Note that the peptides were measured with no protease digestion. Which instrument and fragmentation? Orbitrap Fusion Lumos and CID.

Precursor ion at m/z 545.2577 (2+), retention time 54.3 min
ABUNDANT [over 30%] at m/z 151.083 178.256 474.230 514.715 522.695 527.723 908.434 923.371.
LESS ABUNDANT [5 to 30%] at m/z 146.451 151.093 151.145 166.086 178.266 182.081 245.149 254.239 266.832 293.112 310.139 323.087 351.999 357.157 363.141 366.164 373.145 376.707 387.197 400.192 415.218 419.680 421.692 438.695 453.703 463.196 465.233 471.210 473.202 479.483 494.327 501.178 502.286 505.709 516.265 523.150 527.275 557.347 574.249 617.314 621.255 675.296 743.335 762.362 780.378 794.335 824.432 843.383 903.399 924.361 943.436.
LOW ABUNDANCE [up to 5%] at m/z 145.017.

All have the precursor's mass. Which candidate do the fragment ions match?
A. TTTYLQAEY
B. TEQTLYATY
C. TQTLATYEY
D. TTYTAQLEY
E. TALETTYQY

Best fit: E
A count of matched b and y ions gives 2 for A, 2 for B, 2 for C, 3 for D and 10 for E.

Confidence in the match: almost certain
What each peak is:
182.081 y1
293.112 y2-NH3
310.139 y2
366.164 internal-TTY
415.218 b4
473.202 y3
516.265 b5
574.249 y4
617.314 b6
675.296 y5
762.362 b7-H2O
780.378 b7
908.434 b8